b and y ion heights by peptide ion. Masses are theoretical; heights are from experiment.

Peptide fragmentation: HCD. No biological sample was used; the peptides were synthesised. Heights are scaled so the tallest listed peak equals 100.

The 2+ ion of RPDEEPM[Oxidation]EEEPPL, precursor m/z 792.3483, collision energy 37
132.102	1	y1
229.155	68	y2
254.161	8	b2
326.207	100	y3
362.667	2	b6^2+
369.188	10	b3
436.184	2	b7^2+
498.231	5	b4
500.706	2	b8^2+
565.227	1	b9^2+
627.273	17	b5
629.748	1	b10^2+
724.326	1	b6
871.361	5	b7
1000.404	4	b8
1129.447	5	b9
1258.489	16	b10

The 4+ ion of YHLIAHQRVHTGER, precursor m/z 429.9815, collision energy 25
175.119	3	y1
231.619	5	y4^2+
300.148	1	y5^2+
301.130	45	b2
304.162	1	y2
328.177	1	y8^3+
340.523	1	b8^3+
361.183	8	y3
368.200	3	b6^2+
373.864	13	y9^3+
397.543	14	y10^3+
414.214	8	b3
419.232	10	b10^3+
427.733	5	y7^2+
435.237	21	y11^3+
452.914	1	b11^3+
462.231	10	y4
472.932	100	y12^3+
491.762	27	y8^2+
510.280	1	b8^2+
514.936	2	b13^3+
518.618	54	y13^3+
527.298	2	b4
559.815	1	b9^2+
560.292	14	y9^2+
595.810	33	y10^2+
598.335	5	b5
628.344	3	b10^2+
652.353	13	y11^2+
698.358	1	y6
708.895	4	y12^2+
735.394	1	b6

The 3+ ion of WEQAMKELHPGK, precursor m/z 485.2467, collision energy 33
147.113	13	y1
204.134	19	y2
219.627	2	y4^2+
276.169	3	y5^2+
301.187	100	y3
316.129	7	b2
404.737	5	y7^2+
438.246	9	y4
444.188	2	b3
470.258	5	y8^2+
505.776	7	y9^2+
515.225	1	b4
551.330	8	y5
569.805	6	y10^2+
634.327	15	y11^2+
680.373	17	y6
808.468	11	y7
1010.545	7	y9

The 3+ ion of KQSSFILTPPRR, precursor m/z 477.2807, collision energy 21
175.119	2	y1
257.161	2	b2
263.166	9	y4^2+
313.690	3	y5^2+
344.193	1	b3
346.192	1	b6^2+
370.232	2	y6^2+
402.734	2	b7^2+
426.774	1	y7^2+
428.273	2	y3
453.258	4	b8^2+
500.309	2	y8^2+
525.326	12	y4
543.825	4	y9^2+
578.293	2	b5
587.341	56	y10^2+
626.373	3	y5
628.362	3	b11^2+
651.370	100	y11^2+
691.377	5	b6
739.457	1	y6
804.461	3	b7
905.509	2	b8

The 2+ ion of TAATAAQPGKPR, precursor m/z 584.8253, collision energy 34
173.092	68	b2
244.129	26	b3
272.172	16	y2
345.177	18	b4
463.264	13	y9^2+
498.783	25	y10^2+
554.341	100	y5
682.399	24	y6
753.437	52	y7
824.474	31	y8
925.521	26	y9
996.559	19	y10

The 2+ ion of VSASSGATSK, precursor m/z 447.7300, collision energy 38
147.113	100	y1
187.108	33	b2
234.145	43	y2
258.145	16	b3
335.193	55	y3
406.230	12	y4
463.251	23	y5
550.283	22	y6
637.315	39	y7
708.352	40	y8
795.384	48	y9

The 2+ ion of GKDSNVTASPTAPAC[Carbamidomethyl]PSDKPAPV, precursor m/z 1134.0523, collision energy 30
215.139	78	y2
383.229	32	y4
388.183	17	b4
511.324	54	y5
601.294	43	b6
773.379	31	b8
810.436	78	y8
860.411	99	b9
1026.986	26	b21^2+
1129.548	84	b12
1138.556	96	y11
1407.694	100	y14
1494.726	49	y15
1666.811	24	y17

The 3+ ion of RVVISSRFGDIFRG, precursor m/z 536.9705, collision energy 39
232.140	4	y2
256.177	2	b2
355.245	19	b3
379.209	8	y3
399.751	13	b7^2+
468.329	19	b4
484.259	2	y8^2+
492.293	55	y4
527.775	3	y9^2+
555.361	10	b5
559.309	100	b10^2+
571.291	6	y10^2+
607.320	13	y5
615.851	16	b11^2+
627.833	9	y11^2+
642.393	9	b6
664.341	31	y6
677.367	23	y12^2+
689.385	11	b12^2+
726.902	18	y13^2+
811.410	25	y7

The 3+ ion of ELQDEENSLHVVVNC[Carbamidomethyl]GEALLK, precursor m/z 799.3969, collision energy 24
147.113	60	y1
243.134	39	b2
260.197	23	y2
371.193	36	b3
669.864	39	y12^2+
790.413	69	y7
826.943	53	y15^2+
891.464	77	y16^2+
904.456	57	y8
955.986	52	y17^2+
1003.524	64	y9
1013.499	100	y18^2+
1102.593	40	y10

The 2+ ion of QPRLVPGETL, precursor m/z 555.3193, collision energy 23
132.102	20	y1
233.150	58	y2
362.192	2	y3
439.248	16	b8^2+
489.772	61	b9^2+
491.290	3	y9^2+
516.266	100	y5
594.372	82	b5
615.335	4	y6
748.446	5	b7
877.489	64	b8
978.537	15	b9